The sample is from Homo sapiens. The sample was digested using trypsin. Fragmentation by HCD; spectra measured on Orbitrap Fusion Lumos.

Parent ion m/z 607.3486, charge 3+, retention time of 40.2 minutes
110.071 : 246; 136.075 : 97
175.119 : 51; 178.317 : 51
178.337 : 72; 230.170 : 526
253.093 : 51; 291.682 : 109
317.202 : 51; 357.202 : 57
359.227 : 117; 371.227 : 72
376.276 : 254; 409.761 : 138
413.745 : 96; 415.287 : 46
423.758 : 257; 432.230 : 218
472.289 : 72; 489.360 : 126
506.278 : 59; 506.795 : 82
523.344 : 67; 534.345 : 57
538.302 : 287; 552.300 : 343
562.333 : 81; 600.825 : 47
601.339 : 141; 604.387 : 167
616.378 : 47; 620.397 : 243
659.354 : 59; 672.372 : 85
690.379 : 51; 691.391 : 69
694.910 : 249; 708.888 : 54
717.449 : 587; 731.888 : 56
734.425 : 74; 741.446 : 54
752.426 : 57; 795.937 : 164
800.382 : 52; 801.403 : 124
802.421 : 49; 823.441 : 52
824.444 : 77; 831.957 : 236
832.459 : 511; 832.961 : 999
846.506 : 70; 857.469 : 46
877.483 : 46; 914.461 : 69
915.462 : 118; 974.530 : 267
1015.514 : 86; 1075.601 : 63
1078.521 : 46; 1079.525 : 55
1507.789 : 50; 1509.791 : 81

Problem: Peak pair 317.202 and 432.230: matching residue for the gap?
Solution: The match is aspartate (D): gap 115.028, residue mass 115.027.

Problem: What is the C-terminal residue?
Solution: Lysine, symbol K.

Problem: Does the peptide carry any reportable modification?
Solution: Yes. Present: a TMT 6/10/11-plex tag on the N-terminus, a TMT 6/10/11-plex tag on K4, carbamidomethylation on C6 and a TMT 6/10/11-plex tag on K10.

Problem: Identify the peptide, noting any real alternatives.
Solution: [TMT6plex]-SDGK[TMT6plex]PC[Carbamidomethyl]PPFK[TMT6plex], very strong, 99%

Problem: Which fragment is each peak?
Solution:
mz,ion
230.170,intact tag
317.202,b(1)
359.227,y(4)++
376.276,y(1)
423.758,b(4)++
432.230,b(2)
472.289,b(5)++
523.344,y(2)
552.300,b(6)++
600.825,b(7)++
601.339,prec-H2O+++
620.397,y(3)
672.372,internal GK[TMT6plex]PC[Carbamidomethyl]
694.910,y(8)++
717.449,y(4)
752.426,y(9)++
846.506,b(4)
877.483,y(5)
974.530,y(6)

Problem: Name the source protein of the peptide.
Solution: Replication factor C subunit 4 (RFC4, P35249), residues 136 to 145.

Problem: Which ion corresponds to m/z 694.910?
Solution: The peak at m/z 694.910 belongs to y(8)++, i.e. the last 8 residues (GKPCPPFK), charge 2+.

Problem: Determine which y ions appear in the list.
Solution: y1, y2, y3, y4, y5, y6, y8 and y9.